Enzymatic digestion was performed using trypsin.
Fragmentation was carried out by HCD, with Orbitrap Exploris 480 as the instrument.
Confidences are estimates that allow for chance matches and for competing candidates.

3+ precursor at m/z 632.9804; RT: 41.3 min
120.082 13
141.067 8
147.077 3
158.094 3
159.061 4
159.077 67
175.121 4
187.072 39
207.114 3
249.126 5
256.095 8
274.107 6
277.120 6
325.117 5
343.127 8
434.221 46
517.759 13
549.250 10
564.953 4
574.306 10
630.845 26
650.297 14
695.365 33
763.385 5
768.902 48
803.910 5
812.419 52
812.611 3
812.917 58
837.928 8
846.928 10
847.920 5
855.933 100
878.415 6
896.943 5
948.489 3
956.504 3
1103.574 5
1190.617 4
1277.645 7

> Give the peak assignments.
175.121 is y1+ | 434.221 is y4+ | 549.250 is y5+ | 650.297 is y6+ | 763.385 is y7+ | 878.415 is y8+ | 517.759 is y9++ | 574.306 is y10++ | 630.845 is y11++ | 695.365 is y12++ | 768.902 is y13++ | 812.419 is y14++ | 855.933 is y15++ | 187.072 is b2+ | 274.107 is b3+ | 158.094 is y1-NH3+ | 803.910 is y14-NH3++ | 846.928 is y15-H2O++ | 256.095 is b3-H2O+ | 343.127 is b4-H2O+ | 159.077 is a2+ | 249.126 is int FE-CO | 277.120 is int FE | 120.082 is F immonium | 812.917 is y14++ isotope

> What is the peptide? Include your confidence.
DASSFELIRDLTDAGMR [0.99]

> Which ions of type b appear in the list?
b2 and b3.

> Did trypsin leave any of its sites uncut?
Count: 1. Location: after R9.

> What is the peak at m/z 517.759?
m/z 517.759 is y9++: the last 9 residues (RDLTDAGMR), charge 2+.